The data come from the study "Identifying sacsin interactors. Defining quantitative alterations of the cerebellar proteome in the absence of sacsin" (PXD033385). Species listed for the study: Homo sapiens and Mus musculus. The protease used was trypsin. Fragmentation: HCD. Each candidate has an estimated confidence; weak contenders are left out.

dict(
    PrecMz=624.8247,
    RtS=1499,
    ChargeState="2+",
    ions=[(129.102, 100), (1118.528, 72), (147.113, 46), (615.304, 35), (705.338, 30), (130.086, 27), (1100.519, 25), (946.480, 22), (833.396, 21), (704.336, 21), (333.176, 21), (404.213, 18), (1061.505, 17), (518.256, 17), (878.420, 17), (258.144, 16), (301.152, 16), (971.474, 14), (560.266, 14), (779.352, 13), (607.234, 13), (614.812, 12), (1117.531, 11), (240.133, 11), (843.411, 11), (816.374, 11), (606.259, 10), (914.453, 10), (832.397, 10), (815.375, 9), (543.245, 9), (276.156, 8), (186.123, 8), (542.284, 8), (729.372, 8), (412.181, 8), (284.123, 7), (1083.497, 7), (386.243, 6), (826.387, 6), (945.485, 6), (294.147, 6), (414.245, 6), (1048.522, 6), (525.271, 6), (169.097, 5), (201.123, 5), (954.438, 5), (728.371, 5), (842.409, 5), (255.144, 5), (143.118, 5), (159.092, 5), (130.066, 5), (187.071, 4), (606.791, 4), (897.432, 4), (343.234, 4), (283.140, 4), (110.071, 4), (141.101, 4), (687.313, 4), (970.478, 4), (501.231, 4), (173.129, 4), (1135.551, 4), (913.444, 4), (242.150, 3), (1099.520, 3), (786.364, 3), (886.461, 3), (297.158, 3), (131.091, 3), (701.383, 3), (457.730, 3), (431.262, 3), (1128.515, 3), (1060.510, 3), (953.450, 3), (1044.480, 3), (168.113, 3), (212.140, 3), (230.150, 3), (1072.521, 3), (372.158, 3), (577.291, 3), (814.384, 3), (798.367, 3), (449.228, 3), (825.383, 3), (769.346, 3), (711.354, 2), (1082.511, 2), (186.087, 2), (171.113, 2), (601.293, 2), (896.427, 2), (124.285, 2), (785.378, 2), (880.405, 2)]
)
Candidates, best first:
#1 LSGIVSDQTNSK: very high, 99%
Molecular formula: C51H89N15O21
Share of listed intensity explained: 37%
Source protein: DmX-like protein 2 (Dmxl2, Q8BPN8)
Position in protein: 1198-1209
Taxon: Mus musculus
Observed mass: 1247.635 Da
What each peak is:
y1 147.113
y4 449.228
y5 577.291
y7 779.352
y8 878.420
y10 1048.522
y11 1135.551
b2 201.123
b3 258.144
y1-H2O 129.102
y1-NH3 130.086
y5-NH3 560.266
y11-H2O 1117.531
y11-NH3 1118.528
b3-H2O 240.133
a2 173.129
a3 230.150
y1-NH3 13C 131.091
Likely co-fragmented peptide: KGDLQWNAGEK, 2+, precursor 623.31. Ions: b2 186.123, y2 276.156, b3 301.152, y3 333.176, y4 404.213, y5 518.256, y6 704.336, b6 728.371, y7 832.397, b7 842.409, b8 913.444, b10 1099.520